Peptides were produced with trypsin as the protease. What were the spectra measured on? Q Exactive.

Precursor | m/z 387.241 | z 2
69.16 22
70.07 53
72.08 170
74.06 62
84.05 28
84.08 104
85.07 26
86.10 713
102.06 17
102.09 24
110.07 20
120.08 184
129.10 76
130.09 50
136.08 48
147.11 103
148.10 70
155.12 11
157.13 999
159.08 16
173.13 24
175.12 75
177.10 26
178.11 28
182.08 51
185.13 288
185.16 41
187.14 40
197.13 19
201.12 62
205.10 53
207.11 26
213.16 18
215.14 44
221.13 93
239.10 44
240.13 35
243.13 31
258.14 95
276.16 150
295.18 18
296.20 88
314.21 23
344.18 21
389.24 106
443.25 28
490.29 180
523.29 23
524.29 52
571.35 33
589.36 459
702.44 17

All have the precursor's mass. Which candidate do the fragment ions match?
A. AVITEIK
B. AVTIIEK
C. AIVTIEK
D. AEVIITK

C, which is AIVTIEK. b and y ion matches: 4 for A, 4 for B, 8 for C and 2 for D.

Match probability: 90%
Close rivals: ALVTLEK, 5%
Labelled peaks (best match): y1 +K = 147.11, y2 +E = 276.16, y3 +I = 389.24, y4 +T = 490.29, y5 +V = 589.36, y5(2+) = 295.18, y6 +I = 702.44, b2 +AI = 185.13, y1-H2O = 129.10, y1-NH3 = 130.09, y2-H2O = 258.14, y5-H2O = 571.35, a2 = 157.13, internal-VT-CO = 173.13, internal-IV-CO = 185.16, internal-TI-CO = 187.14, internal-TI-H2O = 197.13, internal-VT = 201.12, internal-IV = 213.16, internal-TI = 215.14, internal-IE = 243.13, internal-IVT-H2O = 296.20, internal-IVT = 314.21, internal-TIE = 344.18, internal-VTIE = 443.25, immonium V = 72.08, immonium T = 74.06, immonium E-H2O = 84.05, immonium K-NH3 = 84.08, immonium L/I = 86.10, immonium E = 102.06